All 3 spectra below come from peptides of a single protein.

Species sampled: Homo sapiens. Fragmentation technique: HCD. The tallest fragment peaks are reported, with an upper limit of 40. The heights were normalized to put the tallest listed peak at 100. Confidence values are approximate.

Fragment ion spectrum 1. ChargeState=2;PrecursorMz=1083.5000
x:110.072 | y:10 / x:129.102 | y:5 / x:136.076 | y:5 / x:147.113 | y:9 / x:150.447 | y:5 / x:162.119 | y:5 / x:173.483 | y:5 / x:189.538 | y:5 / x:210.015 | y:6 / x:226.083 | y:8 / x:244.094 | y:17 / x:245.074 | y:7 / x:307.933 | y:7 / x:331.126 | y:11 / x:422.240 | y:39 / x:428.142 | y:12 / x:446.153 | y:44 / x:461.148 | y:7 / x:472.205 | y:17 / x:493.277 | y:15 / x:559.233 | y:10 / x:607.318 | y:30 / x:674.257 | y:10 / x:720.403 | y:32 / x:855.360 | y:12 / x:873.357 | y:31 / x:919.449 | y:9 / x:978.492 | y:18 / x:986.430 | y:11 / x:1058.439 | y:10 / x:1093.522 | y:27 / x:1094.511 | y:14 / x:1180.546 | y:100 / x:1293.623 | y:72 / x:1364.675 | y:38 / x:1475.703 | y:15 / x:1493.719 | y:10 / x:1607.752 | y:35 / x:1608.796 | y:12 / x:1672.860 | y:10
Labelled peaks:
| m/z | ion |
|---|---|
| 129.10 | y1-H2O |
| 147.11 | y1 |
| 244.09 | int DQ |
| 245.07 | int DE |
| 331.13 | b3 |
| 422.24 | y3 |
| 428.14 | b4-H2O |
| 446.15 | b4 |
| 461.15 | int SDEE |
| 472.21 | int DQDL |
| 493.28 | y4 |
| 559.23 | b5 |
| 607.32 | y5 |
| 674.26 | b6 |
| 720.40 | y6 |
| 855.36 | b8-H2O |
| 873.36 | b8 |
| 978.49 | y8 |
| 986.43 | b9 |
| 1093.52 | y9 |
| 1180.55 | y10 |
| 1293.62 | y11 |
| 1364.68 | y12 |
| 1475.70 | y13-NH3 |
| 1607.75 | y14 |
Hits:
- SDQDLDQALSDEELNAFQK, probability 99%

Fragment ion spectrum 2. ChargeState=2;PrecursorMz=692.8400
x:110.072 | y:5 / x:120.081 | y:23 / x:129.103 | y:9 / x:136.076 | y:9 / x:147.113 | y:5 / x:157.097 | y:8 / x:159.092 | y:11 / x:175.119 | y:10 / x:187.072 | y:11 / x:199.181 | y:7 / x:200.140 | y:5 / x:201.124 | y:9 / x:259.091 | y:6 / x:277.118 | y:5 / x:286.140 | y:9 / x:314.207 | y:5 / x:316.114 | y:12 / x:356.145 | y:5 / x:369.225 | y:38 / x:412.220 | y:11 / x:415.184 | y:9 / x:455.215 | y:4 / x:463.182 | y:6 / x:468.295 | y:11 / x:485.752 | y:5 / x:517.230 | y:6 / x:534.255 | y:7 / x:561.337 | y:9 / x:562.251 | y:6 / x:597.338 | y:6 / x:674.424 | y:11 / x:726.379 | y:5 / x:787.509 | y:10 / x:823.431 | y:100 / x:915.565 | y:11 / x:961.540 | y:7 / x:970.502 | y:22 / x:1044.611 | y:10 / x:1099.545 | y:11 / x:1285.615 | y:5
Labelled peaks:
| m/z | ion |
|---|---|
| 120.08 | imm. F |
| 129.10 | a2 |
| 157.10 | b2 |
| 175.12 | y1 |
| 187.07 | int GE |
| 259.09 | int EE |
| 277.12 | int EF |
| 286.14 | b3 |
| 316.11 | int GEE |
| 356.15 | int PEE |
| 369.23 | y3 |
| 412.22 | y7++ |
| 415.18 | b4 |
| 455.22 | int PEEV |
| 463.18 | int GEEF |
| 468.30 | y4 |
| 485.75 | y8++ |
| 534.26 | a5 |
| 562.25 | b5 |
| 597.34 | y5 |
| 726.38 | y6 |
| 823.43 | y7 |
| 970.50 | y8 |
| 1099.55 | y9 |
| 1285.62 | y11 |
Hits:
- VGEEFPEEVPPR, probability 99%

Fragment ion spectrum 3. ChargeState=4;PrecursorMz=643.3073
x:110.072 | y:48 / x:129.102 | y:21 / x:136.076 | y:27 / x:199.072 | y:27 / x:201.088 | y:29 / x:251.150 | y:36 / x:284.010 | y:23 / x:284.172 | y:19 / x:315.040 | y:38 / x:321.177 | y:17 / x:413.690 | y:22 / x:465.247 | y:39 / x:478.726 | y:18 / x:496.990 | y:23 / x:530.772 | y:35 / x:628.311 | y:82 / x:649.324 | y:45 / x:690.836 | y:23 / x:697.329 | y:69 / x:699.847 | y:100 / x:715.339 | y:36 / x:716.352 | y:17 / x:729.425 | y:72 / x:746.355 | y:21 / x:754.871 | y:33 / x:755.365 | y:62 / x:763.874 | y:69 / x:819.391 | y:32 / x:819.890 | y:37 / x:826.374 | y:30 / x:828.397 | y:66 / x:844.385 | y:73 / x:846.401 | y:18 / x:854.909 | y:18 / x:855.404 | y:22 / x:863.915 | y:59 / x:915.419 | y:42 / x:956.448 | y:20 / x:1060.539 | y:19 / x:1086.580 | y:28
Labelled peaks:
| m/z | ion |
|---|---|
| 110.07 | imm. H |
| 129.10 | y1-H2O |
| 136.08 | imm. Y |
| 201.09 | int EA |
| 251.15 | b2 |
| 284.17 | y2 |
| 413.69 | b7-H2O++ |
| 465.25 | b4 |
| 628.31 | b5 |
| 649.32 | y10++ |
| 690.84 | y11-H2O++ |
| 697.33 | b6-H2O |
| 699.85 | y11++ |
| 715.34 | b6 |
| 754.87 | y12-H2O++ |
| 755.37 | y12-NH3++ |
| 763.87 | y12++ |
| 819.39 | y13-H2O++ |
| 819.89 | y13-NH3++ |
| 826.37 | b7-H2O |
| 828.40 | y13++ |
| 844.39 | b7 |
| 854.91 | y14-H2O++ |
| 855.40 | y14-NH3++ |
| 863.92 | y14++ |
| 915.42 | b8 |
Hits:
- HIVDYSEAEQTDEELREEIHK, probability 99%

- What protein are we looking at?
  Mitochondrial Rho GTPase 2 (RHOT2, Q8IXI1).

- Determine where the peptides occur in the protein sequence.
  VGEEFPEEVPPR (25-36), HIVDYSEAEQTDEELREEIHK (54-74), SDQDLDQALSDEELNAFQK (196-214).

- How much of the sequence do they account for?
  52 of its 618 residues (8%).